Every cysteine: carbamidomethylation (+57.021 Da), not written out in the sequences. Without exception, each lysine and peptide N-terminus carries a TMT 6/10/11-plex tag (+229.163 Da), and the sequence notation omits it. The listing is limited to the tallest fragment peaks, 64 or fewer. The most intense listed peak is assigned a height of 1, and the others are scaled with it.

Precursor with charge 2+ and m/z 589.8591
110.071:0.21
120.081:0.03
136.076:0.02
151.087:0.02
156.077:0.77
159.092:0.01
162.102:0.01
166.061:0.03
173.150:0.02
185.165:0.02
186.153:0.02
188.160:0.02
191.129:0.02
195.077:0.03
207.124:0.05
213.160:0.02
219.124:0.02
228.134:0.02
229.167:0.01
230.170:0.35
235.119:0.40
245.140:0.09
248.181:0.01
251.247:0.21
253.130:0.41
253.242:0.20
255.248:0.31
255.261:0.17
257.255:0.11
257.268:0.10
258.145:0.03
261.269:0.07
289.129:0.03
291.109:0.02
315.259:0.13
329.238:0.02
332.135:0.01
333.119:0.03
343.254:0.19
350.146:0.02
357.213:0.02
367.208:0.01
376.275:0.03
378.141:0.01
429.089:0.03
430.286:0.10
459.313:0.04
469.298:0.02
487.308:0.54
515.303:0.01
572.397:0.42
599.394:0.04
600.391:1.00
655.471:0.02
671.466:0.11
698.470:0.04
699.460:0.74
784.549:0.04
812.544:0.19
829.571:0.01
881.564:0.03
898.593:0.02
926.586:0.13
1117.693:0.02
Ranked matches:
#1 ISGIVLNPH | near certain
Theoretical neutral mass: 1177.7022 Da | Error: +1.2 ppm | From protein: ATP synthase peripheral stalk subunit OSCP, mitochondrial (A0A3Q2D994) | Position in protein: 71-79 | Taxon: Cyprinodon variegatus | Neutral mass: 1177.704 Da | Termini: one end was not made by the enzyme | Order not shown by the fragments: none
Peak annotations:
m/z 110.071: immonium H
m/z 156.077: y1
m/z 185.165: int. IV-CO
m/z 213.160: int. IV
m/z 228.134: int. LN
m/z 230.170: tag ion
m/z 235.119: y2-H2O
m/z 253.130: y2
m/z 258.145: int. SGI
m/z 315.259: a1
m/z 343.254: b1
m/z 350.146: y3-NH3
m/z 357.213: int. SGIV
m/z 430.286: b2
m/z 459.313: a3
m/z 469.298: b3-H2O
m/z 487.308: b3
m/z 572.397: a4
m/z 600.391: b4
m/z 671.466: a5
m/z 699.460: b5
m/z 784.549: a6
m/z 812.544: b6
m/z 898.593: a7
m/z 926.586: b7

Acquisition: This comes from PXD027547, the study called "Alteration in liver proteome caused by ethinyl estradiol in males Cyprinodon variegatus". Origin (species): Cyprinodon variegatus. Sample details: run type: fraction series; material: liver; sex: male; TMT mix: 5 ethinyl estradiol 100 ng/L pools and 5 solvent control (DMSO) pools; time: 7 days exposure. Proteolysis: trypsin. Instrument = LTQ Orbitrap Elite.